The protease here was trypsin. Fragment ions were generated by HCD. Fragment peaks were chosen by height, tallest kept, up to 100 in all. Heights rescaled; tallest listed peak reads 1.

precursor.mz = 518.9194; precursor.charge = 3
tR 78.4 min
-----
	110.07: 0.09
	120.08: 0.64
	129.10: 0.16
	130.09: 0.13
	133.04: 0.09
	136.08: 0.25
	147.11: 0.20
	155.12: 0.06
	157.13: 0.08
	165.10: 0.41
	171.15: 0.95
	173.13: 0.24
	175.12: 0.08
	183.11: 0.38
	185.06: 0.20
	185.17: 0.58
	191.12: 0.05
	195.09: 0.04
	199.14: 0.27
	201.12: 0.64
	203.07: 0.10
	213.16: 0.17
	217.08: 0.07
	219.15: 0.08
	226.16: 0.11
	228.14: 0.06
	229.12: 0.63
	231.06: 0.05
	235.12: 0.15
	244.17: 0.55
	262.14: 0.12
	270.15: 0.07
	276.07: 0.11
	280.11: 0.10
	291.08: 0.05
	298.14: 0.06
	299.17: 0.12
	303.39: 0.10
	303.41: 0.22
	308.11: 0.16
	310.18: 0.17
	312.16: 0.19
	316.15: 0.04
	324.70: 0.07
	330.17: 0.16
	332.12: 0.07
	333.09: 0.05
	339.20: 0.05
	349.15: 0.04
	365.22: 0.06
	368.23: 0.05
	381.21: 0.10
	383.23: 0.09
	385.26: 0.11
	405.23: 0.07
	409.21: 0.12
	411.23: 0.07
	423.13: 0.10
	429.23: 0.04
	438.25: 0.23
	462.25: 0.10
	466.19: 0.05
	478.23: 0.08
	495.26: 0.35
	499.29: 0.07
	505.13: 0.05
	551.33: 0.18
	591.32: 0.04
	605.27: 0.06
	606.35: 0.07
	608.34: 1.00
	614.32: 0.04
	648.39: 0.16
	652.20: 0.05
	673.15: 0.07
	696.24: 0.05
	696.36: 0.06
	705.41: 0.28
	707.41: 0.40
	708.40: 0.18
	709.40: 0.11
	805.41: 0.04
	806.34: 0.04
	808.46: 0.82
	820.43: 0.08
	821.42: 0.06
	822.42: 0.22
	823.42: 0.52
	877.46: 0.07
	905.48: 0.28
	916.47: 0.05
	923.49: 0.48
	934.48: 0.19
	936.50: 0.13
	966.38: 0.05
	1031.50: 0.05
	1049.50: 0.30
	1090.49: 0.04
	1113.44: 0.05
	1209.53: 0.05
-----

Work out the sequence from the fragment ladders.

A precursor at m/z 518.9194 with charge 3+ means a neutral mass of 1553.736 Da.

y series | from C-terminus | start H2O + H+ (19.018):
y1 147.11: +128.09 = K
y2 244.17: +97.06 = P
y4 438.25: +194.08 = a gap, perhaps G + H
y5 551.33: +113.08 = L/I
y6 648.39: +97.06 = P
y7 705.41: +57.02 = G
y8 820.43: +115.02 = D
y9 877.46: +57.03 = G
y10 934.48: +57.02 = G
y11 1049.50: +115.02 = D
y12 1209.53: +160.03 = C(+57.02)
From the last y ion to the intact peptide (MH+): 345.21 = a gap (residues unknown)

Reading, N- to C-terminus: {345.21}C(cam)DGGDGPL{194.08}PK (unresolved stretches are given as masses). Read L as L or I.

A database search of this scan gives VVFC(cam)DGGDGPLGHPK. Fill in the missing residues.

VVF accounts for the 345.21 gap (calc. 345.205).
GH accounts for the 194.08 gap (calc. 194.080).
Peptide mass: 1553.730 Da (calculated).

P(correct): 0.99
Peak identities:
y1 +K	147.11
y2 +P	244.17
y3 2+ +H	191.12
y4 +G	438.25
y5 +L	551.33
y6 +P	648.39
y6 2+	324.70
y7 +G	705.41
y8 +D	820.43
y9 +G	877.46
y10 +G	934.48
y11 +D	1049.50
y12 +C(cam)	1209.53
y12 2+	605.27
b2 +VV	199.14
y1-H2O	129.10
y1-NH3	130.09
y2-H2O	226.16
y10-H2O	916.47
y11-H2O	1031.50
a2	171.15
int C(cam)DG	333.09
int PLGH	405.23
int FC(cam)D	423.13
imm(H)	110.07
imm(F)	120.08
imm(C(cam))	133.04
Probably co-isolated: LDTVINAYK [z=2] - b2 229.12, y2 310.18, b3 330.17, y3 381.21, b4 429.23, y4 495.26, y5 608.34, y6 707.41, y7 808.46, y8 923.49